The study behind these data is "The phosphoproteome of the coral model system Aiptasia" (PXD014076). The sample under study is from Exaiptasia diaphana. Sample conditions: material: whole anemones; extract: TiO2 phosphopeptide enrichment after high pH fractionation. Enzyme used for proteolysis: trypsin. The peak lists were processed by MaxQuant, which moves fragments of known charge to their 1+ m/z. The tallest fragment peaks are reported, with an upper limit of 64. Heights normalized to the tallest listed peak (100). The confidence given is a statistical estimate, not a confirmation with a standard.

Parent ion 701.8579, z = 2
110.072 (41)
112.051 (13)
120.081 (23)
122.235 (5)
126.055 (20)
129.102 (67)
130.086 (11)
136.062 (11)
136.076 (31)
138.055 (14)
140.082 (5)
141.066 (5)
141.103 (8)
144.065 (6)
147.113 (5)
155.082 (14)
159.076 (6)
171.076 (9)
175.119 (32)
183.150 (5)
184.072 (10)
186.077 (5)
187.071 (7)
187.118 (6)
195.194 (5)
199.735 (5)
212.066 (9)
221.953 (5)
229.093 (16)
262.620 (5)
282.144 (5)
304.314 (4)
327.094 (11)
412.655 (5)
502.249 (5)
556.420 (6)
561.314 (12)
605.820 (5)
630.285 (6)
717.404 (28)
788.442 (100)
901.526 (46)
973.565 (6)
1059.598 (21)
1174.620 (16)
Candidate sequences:
* NNDSAIAGVWVTR (prob. 99%)
Precursor error: +0.8 ppm
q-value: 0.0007
Protein: Elongation factor 1-gamma (A0A913WZY6)
Residues: 350-362
Taxon: Exaiptasia diaphana
Measured neutral mass: 1401.701 Da
Stretches of unproven order: S4-A5, G8-V9, W10-T12
Fragment ions: {"141.07": "int(SA-H2O)", "159.08": "int(SA)", "175.12": "y1+", "212.07": "b2-NH3+", "229.09": "b2+", "327.09": "b3-NH3+", "561.31": "y4+", "717.40": "y6+", "788.44": "y7+", "901.53": "y8+", "1059.60": "y10+", "1174.62": "y11+"}